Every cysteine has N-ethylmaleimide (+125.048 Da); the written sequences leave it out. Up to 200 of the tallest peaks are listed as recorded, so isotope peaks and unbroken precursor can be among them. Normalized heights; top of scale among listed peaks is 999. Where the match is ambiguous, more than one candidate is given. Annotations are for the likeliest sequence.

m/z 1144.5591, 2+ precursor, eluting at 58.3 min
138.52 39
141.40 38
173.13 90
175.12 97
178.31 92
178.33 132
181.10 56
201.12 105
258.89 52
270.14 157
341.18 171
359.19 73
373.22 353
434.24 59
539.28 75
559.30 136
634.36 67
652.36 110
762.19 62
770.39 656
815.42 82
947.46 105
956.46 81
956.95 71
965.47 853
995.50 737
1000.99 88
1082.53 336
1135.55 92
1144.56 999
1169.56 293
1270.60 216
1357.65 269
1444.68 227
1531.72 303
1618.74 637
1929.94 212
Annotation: 175.12 is y1; 373.22 is y3; 559.30 is y4; 770.39 is y6; 995.50 is y8; 1082.53 is y9; 1169.56 is y10; 1270.60 is y11; 1357.65 is y12; 1444.68 is y13; 1531.72 is y14; 1618.74 is y15; 1929.94 is y18; 965.47 is y18 2+; 1000.99 is y19 2+; 201.12 is b2; 359.19 is b4; 956.46 is y18-H2O 2+; 270.14 is b3-H2O; 341.18 is b4-H2O; 539.28 is b6-H2O; 652.36 is b7-H2O; 173.13 is a2; 1135.55 is parent-H2O 2+; 1144.56 is parent 2+; 956.95 is y18-H2O 2+ M+1
Leading candidate: SLSAPTLSSSSTSSPQPNWPTR
Assignment confidence: secure
Intensity explained: 90%
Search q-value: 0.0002
Specificity: one end was not made by the enzyme

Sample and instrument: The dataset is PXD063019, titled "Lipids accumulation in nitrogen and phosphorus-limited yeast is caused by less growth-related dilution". The study's record names Yarrowia lipolytica and Rhodotorula toruloides. Sample details: strain: IFO0880; material: cells; method: label-free data-dependent acquisition, Orbitrap Fusion Lumos. Proteins were subjected to digestion with trypsin. Fragmentation | HCD.